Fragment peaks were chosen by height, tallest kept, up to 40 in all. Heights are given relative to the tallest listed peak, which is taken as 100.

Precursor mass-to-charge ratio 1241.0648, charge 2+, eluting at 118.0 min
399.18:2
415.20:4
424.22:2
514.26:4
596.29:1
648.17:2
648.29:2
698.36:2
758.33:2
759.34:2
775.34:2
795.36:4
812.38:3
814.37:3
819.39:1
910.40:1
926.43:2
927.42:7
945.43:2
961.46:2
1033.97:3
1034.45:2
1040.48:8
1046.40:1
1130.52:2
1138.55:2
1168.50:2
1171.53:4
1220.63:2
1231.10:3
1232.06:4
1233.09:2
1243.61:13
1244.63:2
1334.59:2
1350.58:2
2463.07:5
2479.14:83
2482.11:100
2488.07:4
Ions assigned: 415.20 [b3]; 424.22 [y3]; 514.26 [b4]; 758.33 [b6-NH3]; 775.34 [b6]; 795.36 [y7-NH3]; 812.38 [y7]; 927.42 [y15^2]; 961.46 [b8]; 1033.97 [y17^2]; 1040.48 [y9]; 1171.53 [y10]; 1232.06 [prec-H2O^2]; 1334.59 [y11]
Shortlist:
#1 DWLVNM(ox)SVWYMDIDTTANYK | 0.60
#2 DWLVNMSVWYM(ox)DIDTTANYK | 0.35
Observed mass: 2480.115 Da

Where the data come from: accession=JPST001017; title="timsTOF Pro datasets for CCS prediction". The sample under study is from Escherichia coli. Sample conditions: run type: fraction series; extract: tryptic digest, SCX StageTip fractionation; fraction: SCX fraction 1. Peptides were produced with trypsin as the protease. Data were collected on timsTOF Pro.